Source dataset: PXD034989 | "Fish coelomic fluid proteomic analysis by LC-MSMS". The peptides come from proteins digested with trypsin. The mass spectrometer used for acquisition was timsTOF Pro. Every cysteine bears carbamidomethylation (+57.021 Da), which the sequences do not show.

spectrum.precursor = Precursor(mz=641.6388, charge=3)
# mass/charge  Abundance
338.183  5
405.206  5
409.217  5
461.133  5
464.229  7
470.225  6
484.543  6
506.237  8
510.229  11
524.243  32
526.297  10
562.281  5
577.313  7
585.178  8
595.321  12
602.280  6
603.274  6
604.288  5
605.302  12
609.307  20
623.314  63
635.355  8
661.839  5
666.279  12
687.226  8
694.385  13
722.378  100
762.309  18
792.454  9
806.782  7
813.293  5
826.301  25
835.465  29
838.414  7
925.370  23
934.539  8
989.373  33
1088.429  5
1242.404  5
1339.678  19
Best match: ISHADVVLVYCM(+15.99)NEEK (0.99)
Mods: oxidation on M12
Molecular formula: C82H131N21O28S2
Calculated mass: 1921.8914 Da
Error: +1.7 ppm
Intensity explained: 72%
Bonds covered: 9 of 15
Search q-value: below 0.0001
Observed mass: 1921.895 Da
Interpreted peaks:
666.279,y5
826.301,y6
989.373,y7
1088.429,y8
338.183,b3
409.217,b4
524.243,b5
623.314,b6
722.378,b7
835.465,b8
934.539,b9
602.280,y5-CH4SO
762.309,y6-CH4SO
925.370,y7-CH4SO
506.237,b5-H2O
605.302,b6-H2O
595.321,a6
694.385,a7
585.178,int. YCM(+15.99)N